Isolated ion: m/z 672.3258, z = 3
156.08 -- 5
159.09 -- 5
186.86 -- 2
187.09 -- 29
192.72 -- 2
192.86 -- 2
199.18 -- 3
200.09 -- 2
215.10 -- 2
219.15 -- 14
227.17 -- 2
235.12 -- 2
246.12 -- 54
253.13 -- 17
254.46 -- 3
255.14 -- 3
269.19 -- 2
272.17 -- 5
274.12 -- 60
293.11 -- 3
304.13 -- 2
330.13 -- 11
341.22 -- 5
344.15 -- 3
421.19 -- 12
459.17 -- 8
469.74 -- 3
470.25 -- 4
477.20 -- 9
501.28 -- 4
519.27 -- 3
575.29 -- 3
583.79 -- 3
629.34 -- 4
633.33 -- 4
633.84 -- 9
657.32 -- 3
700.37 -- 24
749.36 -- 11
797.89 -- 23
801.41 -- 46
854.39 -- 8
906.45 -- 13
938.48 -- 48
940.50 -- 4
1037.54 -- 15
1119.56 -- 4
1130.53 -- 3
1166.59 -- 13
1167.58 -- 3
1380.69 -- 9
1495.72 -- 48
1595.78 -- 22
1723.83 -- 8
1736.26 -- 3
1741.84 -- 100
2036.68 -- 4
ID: SWFVDDVEVHTAQTQPR - secure
Error: +0.6 ppm
Cleavages seen: 13 of 16
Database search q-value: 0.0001
Stretches of unproven order: S1-W2, T14-Q15, P16-R17
Identified fragments:
159.09	Imm-W
215.10	int(VD)
246.12	a2
255.14	y2-17
272.17	y2
274.12	b2
330.13	int(VDD)
344.15	int(DVE)
421.19	b3
459.17	int(DDVE)
469.74	y8^2+
477.20	int(FVDD)
501.28	y4
575.29	y10-17^2+
583.79	y10^2+
629.34	y5
633.33	y11^2+
700.37	y6
797.89	y14^2+
801.41	y7
938.48	y8
1037.54	y9
1166.59	y10
1380.69	y12
1495.72	y13
1723.83	y15-18
1741.84	y15

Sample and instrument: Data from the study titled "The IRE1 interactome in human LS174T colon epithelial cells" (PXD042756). Source organism: Homo sapiens. Sample details: strain: LS174T; material: colon epithelial cell line. Peptides were produced with trypsin as the protease. The instrument used was Q Exactive. Where isotope peaks gave a fragment's charge, it was converted to its singly charged m/z.